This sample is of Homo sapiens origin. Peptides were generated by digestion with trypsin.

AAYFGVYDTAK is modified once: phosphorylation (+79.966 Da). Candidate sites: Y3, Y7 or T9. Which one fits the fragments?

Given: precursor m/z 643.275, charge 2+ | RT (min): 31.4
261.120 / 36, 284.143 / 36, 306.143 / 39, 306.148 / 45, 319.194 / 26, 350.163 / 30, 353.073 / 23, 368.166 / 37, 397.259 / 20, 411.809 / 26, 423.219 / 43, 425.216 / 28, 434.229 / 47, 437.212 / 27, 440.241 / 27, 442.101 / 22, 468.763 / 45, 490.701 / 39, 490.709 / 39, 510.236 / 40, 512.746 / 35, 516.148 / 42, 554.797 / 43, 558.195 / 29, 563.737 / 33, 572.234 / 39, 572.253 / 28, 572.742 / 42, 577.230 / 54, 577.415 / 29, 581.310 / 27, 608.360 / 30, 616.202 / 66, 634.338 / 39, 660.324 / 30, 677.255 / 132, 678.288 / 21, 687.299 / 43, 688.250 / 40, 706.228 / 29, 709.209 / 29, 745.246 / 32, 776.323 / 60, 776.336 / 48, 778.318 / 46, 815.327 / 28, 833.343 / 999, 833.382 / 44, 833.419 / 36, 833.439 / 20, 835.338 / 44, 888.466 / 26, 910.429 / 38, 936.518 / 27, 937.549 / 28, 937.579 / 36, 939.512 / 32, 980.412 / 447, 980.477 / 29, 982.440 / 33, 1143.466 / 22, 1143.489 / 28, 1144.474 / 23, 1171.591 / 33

So it is Y7: AAYFGVY(+79.97)DTAK. Looking at y3 at 319.194 and y4 at 434.229, the match is with Y7, not with T9. The ion evidence from y5 at 677.255, y7 at 833.343 and y8 at 980.412 matches a modified Y7 and not a modification on Y3.

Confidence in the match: probable
Peak annotations: 833.343 y7, 980.412 y8, 677.255 y5, 776.323 y6, 434.229 y4, 510.236 b5, 490.709 y8 2+, 306.143 b3, 572.234 y9 2+, 563.737 y9-NH3 2+, 815.327 y7-H2O, 319.194 y3, 1144.474 y9 iso1, 1143.466 y9